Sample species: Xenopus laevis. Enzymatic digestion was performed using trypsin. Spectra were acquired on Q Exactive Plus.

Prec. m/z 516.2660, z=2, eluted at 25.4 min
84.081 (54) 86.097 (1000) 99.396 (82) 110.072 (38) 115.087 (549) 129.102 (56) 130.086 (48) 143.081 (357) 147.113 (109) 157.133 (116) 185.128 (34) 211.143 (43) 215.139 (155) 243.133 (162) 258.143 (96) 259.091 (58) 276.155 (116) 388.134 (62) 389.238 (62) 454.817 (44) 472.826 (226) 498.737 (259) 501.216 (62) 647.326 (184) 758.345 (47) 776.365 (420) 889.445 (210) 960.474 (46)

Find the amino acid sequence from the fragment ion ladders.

A precursor at m/z 516.2660 with charge 2+ means a neutral mass of 1030.517 Da.

For the y series, read from the C-terminus and start from water plus a proton (19.018):
y1 147.113: +128.095 = K
y2 276.155: +129.042 = E
y3 389.238: +113.083 = L/I
y5 647.326: +258.088 = possibly E + E
y6 776.365: +129.039 = E
y7 889.445: +113.080 = L/I
y8 960.474: +71.029 = A
From the last y ion to the whole peptide (MH+): 71.05 = A

Combined: AALE<gap 258.088>LEK. These steps give only the mass of each gap. Leu and Ile weigh the same, so both are written L.

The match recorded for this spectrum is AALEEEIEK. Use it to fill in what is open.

- EE: calculated 258.085, observed 258.088
Its calculated mass is 1030.518 Da, and the precursor gives 1030.517.

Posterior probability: 99%
Marked peaks: y1+ at 147.113, y2+ at 276.155, y3+ at 389.238, y5+ at 647.326, y6+ at 776.365, y7+ at 889.445, y8+ at 960.474, b2+ at 143.081, y1-H2O+ at 129.102, y1-NH3+ at 130.086, y2-H2O+ at 258.143, y6-H2O+ at 758.345, a2+ at 115.087, int. AL-CO at 157.133, int. AL at 185.128, int. LE-CO at 215.139, int. LE at 243.133, int. EE at 259.091, int. EEE at 388.134, int. LEEE at 501.216, immonium K-NH3 at 84.081, immonium L/I at 86.097